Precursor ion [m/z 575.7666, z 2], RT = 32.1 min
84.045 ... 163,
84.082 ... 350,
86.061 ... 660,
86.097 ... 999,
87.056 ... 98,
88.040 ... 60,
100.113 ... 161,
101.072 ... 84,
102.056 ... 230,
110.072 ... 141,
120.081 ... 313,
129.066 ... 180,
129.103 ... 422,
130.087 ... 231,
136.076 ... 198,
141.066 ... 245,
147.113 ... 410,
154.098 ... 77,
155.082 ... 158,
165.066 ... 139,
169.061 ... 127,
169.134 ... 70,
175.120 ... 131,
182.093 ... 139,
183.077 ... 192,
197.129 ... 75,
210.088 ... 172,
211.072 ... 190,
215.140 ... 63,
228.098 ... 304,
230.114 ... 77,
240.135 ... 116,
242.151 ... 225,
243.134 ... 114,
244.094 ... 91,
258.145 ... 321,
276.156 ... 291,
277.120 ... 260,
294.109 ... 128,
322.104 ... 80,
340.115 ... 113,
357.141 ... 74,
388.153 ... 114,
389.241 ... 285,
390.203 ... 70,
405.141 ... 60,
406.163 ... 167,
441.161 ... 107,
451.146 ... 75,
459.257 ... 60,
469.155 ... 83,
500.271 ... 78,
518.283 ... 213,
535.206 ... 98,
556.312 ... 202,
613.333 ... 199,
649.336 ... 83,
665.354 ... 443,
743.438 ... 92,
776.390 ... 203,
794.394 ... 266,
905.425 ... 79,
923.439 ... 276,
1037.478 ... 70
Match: [Acetyl]-ANEEFEIEK (80%)
Observed mass: 1149.519 Da
Fragment ions: 84.045 imm. E-18, 84.082 imm. K-17, 86.061 a1, 86.097 imm. L/I, 87.056 imm. N, 102.056 imm. E, 120.081 imm. F, 129.103 y1-18, 130.087 y1-17, 147.113 y1, 210.088 b2-18, 211.072 b2-17, 215.140 int. EI-28, 228.098 b2, 243.134 int. EI, 244.094 int. NE, 258.145 y2-18, 276.156 y2, 277.120 int. EF, 340.115 b3-17, 357.141 b3, 388.153 int. EEF-18, 389.241 y3, 390.203 int. FEI, 406.163 int. EEF, 469.155 b4-17, 500.271 y4-18, 518.283 y4, 535.206 int. EEFE, 665.354 y5, 776.390 y6-18, 794.394 y6, 905.425 y7-18, 923.439 y7, 1037.478 y8

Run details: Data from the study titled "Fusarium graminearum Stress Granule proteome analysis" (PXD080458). The biological source of the sample is Fusarium graminearum. Conditions of this sample: extract: stress granule-enriched fraction. enzyme=trypsin. The instrument was Q Exactive.